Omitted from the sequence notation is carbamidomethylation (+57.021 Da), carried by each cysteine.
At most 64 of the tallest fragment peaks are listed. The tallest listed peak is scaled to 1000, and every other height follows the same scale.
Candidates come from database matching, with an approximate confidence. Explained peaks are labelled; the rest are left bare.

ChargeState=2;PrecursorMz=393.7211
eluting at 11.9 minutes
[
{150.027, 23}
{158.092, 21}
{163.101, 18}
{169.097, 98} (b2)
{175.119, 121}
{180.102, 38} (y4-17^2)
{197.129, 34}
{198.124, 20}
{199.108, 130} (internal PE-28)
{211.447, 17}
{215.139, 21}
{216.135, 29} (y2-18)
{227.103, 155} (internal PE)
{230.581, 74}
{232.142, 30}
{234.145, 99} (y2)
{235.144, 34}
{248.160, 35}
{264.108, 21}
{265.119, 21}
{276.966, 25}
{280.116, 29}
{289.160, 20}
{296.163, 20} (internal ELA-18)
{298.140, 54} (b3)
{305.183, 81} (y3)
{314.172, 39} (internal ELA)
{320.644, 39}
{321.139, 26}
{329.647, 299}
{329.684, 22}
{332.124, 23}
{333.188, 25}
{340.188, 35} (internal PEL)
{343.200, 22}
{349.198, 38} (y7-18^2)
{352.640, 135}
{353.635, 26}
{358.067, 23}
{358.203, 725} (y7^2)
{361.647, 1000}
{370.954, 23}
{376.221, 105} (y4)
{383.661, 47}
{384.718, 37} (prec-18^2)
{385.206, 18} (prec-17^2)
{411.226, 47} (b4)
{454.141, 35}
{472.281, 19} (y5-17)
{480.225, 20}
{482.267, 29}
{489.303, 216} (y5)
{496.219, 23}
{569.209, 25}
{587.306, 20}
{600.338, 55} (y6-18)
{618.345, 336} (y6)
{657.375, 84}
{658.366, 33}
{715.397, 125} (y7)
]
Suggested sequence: APELAASK [99%]
Modified residues: none
Formula: C34H59N9O12
Theoretical neutral mass: 785.4283 Da
Precursor mass error: -0.9 ppm
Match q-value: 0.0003
Observed mass: 785.428 Da
Order not shown by the fragments: S7-K8

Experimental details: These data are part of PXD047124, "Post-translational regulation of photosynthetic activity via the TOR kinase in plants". Organism: Nicotiana benthamiana. Sample details: material: leaf; treatment: biotin labelling; time: 30 min; extract: streptavidin enrichment of biotinylated proteins. Digestion of the proteins employed trypsin. Precursors were fragmented using HCD; instrument: Q Exactive.